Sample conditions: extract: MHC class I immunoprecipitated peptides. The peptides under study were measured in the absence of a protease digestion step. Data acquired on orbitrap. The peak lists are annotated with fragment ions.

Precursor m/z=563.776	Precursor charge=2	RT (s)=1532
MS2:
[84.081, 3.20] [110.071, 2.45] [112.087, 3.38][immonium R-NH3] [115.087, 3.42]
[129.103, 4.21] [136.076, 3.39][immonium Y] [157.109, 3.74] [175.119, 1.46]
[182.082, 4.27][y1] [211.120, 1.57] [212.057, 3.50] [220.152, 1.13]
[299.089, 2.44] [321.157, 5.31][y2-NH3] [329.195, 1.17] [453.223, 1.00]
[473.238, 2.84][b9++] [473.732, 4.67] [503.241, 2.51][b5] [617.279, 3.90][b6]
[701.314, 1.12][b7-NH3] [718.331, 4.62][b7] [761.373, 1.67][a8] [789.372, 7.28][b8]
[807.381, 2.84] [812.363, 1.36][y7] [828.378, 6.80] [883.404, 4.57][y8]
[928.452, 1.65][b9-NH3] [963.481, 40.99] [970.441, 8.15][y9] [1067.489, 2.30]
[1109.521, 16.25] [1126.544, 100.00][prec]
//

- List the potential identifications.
  * RSAGMNTARY (prob. 99%)

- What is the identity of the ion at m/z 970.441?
  The identity of the m/z 970.441 peak is y9: the last 9 residues (SAGMNTARY), charge 1+.

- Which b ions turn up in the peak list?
  b5, b6, b7, b8 and b9.

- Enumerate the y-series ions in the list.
  y1, y7, y8 and y9.